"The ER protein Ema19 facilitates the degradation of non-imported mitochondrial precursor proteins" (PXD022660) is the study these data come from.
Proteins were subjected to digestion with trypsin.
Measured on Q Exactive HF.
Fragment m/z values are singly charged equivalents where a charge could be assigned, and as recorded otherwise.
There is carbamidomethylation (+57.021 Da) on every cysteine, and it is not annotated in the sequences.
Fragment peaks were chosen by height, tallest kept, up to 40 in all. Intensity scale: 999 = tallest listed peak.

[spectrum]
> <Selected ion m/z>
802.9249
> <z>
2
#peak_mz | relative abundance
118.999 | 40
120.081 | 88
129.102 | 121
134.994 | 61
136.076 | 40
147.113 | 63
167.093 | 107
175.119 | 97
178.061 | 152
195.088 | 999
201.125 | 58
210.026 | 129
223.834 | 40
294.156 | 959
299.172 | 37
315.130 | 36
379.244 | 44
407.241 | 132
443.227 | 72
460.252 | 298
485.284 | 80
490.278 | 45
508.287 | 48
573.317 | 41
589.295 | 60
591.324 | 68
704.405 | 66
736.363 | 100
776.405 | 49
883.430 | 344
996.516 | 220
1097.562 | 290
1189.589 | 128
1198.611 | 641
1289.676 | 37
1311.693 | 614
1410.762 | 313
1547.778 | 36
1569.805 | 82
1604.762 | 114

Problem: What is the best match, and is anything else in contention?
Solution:
* GHVITTIFFEPSTR - 0.99

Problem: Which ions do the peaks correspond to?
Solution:
m/z 195.088: b2
m/z 294.156: b3
m/z 1198.611: y10
m/z 1311.693: y11
m/z 883.430: y7
m/z 1410.762: y12
m/z 460.252: y4
m/z 1097.562: y9
m/z 996.516: y8
m/z 407.241: b4
m/z 167.093: a2
m/z 736.363: y6
m/z 175.119: y1
m/z 120.081: imm. F
m/z 443.227: y4-NH3
m/z 591.324: b6-H2O
m/z 704.405: b7-H2O
m/z 589.295: y5
m/z 508.287: b5
m/z 490.278: b5-H2O
m/z 379.244: a4